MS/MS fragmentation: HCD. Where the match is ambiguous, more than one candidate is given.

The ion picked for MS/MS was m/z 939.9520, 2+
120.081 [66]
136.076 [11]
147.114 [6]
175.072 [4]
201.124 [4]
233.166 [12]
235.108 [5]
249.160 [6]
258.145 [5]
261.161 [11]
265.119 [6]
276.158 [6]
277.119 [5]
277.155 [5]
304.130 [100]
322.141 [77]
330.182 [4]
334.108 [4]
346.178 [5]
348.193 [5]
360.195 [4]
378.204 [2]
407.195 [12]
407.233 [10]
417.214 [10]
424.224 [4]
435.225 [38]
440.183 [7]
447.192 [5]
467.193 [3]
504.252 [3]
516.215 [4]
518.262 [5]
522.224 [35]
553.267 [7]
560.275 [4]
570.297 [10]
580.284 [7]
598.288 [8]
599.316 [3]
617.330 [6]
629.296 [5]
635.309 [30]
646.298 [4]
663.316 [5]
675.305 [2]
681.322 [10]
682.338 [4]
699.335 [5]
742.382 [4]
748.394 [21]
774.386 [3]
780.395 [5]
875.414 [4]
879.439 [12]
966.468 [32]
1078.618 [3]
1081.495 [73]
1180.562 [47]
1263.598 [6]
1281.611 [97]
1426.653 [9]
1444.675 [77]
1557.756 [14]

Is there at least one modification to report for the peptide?
No modification to report.

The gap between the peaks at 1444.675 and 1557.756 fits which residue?
A gap of 113.081 fits leucine or isoleucine (L/I), residue mass 113.084.

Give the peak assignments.
  147.11 y1
  276.16 y2
  407.20 y3
  522.22 y4
  635.31 y5
  748.39 y6
  879.44 y7
  966.47 y8
  1081.50 y9
  1180.56 y10
  1281.61 y11
  1444.68 y12
  1557.76 y13
  175.07 b2
  322.14 b3
  435.23 b4
  598.29 b5
  699.34 b6
  258.15 y2-18
  1263.60 y11-18
  1426.65 y12-18
  304.13 b3-18
  417.21 b4-18
  580.28 b5-18
  681.32 b6-18
  780.40 b7-18
  407.23 a4
  570.30 a5
  201.12 int TV
  233.17 int FL-28
  235.11 int SF
  249.16 int LY-28
  261.16 int FL
  265.12 int YT
  277.16 int LY
  330.18 int SFL-18
  334.11 int DSM
  348.19 int SFL
  360.20 int LYT-18
  378.20 int LYT
  424.22 int FLY
  447.19 int DSML
  120.08 immonium F
  136.08 immonium Y

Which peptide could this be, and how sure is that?
SSFLYTVDSMLLDMEK
P(correct): 99%

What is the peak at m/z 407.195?
m/z 407.195 is due to y3, that is, the last 3 residues (MEK), charge 1+.